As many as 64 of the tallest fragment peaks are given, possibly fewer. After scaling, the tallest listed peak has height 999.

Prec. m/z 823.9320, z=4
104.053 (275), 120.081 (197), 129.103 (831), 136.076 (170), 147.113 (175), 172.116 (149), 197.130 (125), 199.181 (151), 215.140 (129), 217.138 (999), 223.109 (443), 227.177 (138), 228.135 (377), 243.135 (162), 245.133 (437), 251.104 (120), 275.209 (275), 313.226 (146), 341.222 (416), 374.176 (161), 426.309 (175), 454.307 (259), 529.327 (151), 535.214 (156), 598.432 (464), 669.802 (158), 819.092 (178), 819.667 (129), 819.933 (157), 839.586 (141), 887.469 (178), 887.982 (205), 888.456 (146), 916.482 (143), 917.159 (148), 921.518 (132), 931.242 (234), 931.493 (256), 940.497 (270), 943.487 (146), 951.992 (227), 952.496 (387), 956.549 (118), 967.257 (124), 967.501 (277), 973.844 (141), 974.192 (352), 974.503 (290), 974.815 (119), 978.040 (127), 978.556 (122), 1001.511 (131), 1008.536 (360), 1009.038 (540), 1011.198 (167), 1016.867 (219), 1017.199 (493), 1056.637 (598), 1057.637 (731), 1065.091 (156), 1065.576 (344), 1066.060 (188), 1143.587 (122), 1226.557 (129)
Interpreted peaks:
y1 147.113
y2 275.209
y5 598.432
y8 839.586
y17++ 921.518
y18++ 978.040
y26+++ 916.482
y28+++ 973.844
y29+++ 1016.867
b2 245.133
b3 374.176
y1-H2O 129.103
a2 217.138
p-NH3++++ 819.667
int(LIN) 341.222
imm. M 104.053
imm. F 120.081
y29+++ iso1 1017.199
ID: MLETAGEIADGVLINASNPKDFEAAVPLIKK and a calcium ion in place of two protons (+37.947 Da), position not fixed by the fragments
Certainty: weak, 40%
Observed mass: 3291.699 Da

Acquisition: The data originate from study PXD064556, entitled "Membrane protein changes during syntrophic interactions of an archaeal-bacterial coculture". Organisms in this study: Nitratidesulfovibrio vulgaris str. Hildenborough and Methanococcus maripaludis S2. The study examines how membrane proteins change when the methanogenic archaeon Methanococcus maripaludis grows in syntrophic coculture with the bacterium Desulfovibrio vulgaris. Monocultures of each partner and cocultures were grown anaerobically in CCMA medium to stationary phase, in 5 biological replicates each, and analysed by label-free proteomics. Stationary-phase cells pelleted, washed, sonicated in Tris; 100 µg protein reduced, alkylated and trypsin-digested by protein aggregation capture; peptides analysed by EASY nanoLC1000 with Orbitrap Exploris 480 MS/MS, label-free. The proteins had been digested by trypsin. Setup: Orbitrap Exploris 480, HCD.